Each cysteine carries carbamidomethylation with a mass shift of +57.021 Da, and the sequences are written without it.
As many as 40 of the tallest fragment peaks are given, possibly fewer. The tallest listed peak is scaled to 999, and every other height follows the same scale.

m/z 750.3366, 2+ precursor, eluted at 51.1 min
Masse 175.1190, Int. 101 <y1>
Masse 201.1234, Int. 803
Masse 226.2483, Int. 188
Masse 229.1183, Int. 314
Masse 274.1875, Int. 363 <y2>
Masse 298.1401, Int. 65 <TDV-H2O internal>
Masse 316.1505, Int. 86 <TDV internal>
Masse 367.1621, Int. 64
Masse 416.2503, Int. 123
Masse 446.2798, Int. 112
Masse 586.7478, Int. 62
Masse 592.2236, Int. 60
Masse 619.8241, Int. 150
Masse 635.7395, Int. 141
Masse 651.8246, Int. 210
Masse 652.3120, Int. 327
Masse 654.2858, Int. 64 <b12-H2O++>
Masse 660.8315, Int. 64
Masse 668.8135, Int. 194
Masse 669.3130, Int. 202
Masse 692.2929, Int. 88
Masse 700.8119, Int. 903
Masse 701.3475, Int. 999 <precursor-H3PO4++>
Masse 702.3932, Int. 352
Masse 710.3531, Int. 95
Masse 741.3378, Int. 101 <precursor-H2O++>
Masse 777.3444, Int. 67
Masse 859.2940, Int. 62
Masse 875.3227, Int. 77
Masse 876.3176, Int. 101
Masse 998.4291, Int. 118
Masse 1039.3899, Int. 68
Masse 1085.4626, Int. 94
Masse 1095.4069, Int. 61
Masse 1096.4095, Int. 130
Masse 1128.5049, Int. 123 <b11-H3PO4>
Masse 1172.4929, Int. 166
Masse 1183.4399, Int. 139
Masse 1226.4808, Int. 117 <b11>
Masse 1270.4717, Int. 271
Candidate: RS[Phospho]GSWDVAATDVR
Estimated probability: 0.30
Other possibilities: RSGS[Phospho]WDVAATDVR, probability 0.25; anything else, probability 0.45
Too few site-determining ions to place the modification firmly.

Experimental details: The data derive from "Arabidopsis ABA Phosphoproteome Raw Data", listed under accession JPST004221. Sample origin: Arabidopsis thaliana. Recorded for this sample: strain: Col-0; genotype: wild type; material: root; treatment: abscisic acid (ABA); dose: 50 µM; time: 0 min; extract: phosphopeptide enrichment (HAMMOC). Protein digestion was performed with trypsin. For these measurements the instrument was Q Exactive and fragmentation was done by HCD.